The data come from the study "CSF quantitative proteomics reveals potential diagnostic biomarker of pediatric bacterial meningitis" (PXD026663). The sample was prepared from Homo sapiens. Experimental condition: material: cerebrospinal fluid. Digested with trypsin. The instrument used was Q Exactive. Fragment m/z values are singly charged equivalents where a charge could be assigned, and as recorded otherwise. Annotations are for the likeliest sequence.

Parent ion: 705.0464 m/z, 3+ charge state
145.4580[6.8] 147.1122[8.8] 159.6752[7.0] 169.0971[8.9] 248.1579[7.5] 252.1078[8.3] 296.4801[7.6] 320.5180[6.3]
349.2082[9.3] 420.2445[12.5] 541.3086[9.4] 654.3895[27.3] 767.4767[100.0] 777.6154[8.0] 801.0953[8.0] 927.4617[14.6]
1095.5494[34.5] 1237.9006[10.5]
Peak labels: 767.4767 (b6); 1095.5494 (y10); 654.3895 (b5); 927.4617 (y8); 420.2445 (y4); 541.3086 (b4); 349.2082 (y3); 169.0971 (int(PA)); 147.1122 (y1); 252.1078 (int(HN)); 248.1579 (y2)
Peptide matches: {"(+57.02)-VRVELLHNPAFC(+57.02)SLATTK": "70%"}
Precursor neutral mass: 2112.117 Da